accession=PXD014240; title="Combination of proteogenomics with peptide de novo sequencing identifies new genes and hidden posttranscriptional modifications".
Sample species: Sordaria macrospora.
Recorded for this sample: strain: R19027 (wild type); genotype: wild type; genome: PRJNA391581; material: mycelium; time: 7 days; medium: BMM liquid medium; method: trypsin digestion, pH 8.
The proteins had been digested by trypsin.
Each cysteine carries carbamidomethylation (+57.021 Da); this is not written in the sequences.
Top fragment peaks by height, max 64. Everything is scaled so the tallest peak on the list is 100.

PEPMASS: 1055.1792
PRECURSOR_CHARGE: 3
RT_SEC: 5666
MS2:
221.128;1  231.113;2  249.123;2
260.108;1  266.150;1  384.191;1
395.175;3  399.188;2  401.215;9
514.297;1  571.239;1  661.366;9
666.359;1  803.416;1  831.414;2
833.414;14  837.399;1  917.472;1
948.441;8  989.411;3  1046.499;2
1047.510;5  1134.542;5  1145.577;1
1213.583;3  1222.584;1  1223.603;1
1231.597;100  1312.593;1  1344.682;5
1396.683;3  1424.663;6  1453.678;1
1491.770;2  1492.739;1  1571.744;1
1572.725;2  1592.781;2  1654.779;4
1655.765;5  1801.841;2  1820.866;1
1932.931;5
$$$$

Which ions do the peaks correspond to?
401.215,y3+
514.297,y4+
661.366,y5+
833.414,y7+
948.441,y8+
1047.510,y9+
1134.542,y10+
1231.597,y11+
1344.682,y12+
1592.781,y14+
260.108,b3+
989.411,b9+
1424.663,b14+
1571.744,b15+
1932.931,b18+
384.191,y3-NH3+
1213.583,y11-H2O+
1654.779,b16-H2O+
1655.765,b16-NH3+
1801.841,b17-H2O+
221.128,internal-FT-CO
231.113,internal-FT-H2O
249.123,internal-FT
266.150,internal-PPA
399.188,internal-PSVD
571.239,internal-PSVDGD

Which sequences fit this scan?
{"AMGYSVENHPPAGLFTFIPSVDGDFIPER": "99%"}

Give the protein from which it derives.
Carboxylesterase type B domain-containing protein (SMACR_05619, A0A8S8ZQJ7), residues 326 to 354.

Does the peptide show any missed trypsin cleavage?
No site was missed.